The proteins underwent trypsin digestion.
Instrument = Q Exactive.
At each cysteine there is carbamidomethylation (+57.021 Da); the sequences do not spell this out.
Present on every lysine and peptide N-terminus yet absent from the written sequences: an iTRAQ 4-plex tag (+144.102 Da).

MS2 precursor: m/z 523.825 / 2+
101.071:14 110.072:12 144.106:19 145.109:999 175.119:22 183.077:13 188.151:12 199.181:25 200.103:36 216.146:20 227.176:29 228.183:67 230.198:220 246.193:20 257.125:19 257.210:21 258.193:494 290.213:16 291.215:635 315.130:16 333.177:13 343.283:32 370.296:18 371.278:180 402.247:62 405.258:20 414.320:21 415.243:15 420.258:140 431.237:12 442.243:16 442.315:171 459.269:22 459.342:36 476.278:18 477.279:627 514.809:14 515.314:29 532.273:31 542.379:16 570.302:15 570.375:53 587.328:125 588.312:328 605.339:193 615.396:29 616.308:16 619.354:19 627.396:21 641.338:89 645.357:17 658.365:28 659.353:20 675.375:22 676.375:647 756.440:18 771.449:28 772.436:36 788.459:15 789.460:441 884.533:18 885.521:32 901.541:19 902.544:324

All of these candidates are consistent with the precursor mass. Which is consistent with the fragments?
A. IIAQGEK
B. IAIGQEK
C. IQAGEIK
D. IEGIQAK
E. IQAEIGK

Which one? A, IIAQGEK.

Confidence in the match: confident, 99%
Ions assigned:
101.071 imm Q
145.109 intact tag
200.103 internal-AQ
230.198 a1
257.125 internal-AQG
258.193 b1
291.215 y1
315.130 internal-QGE
343.283 a2
371.278 b2
402.247 y2-H2O
414.320 a3
420.258 y2
442.315 b3
459.269 y3-H2O
477.279 y3
515.314 parent-NH3++
542.379 a4
570.375 b4
587.328 y4-H2O
588.312 y4-NH3
605.339 y4
627.396 b5
658.365 y5-H2O
659.353 y5-NH3
676.375 y5
756.440 b6
771.449 y6-H2O
772.436 y6-NH3
789.460 y6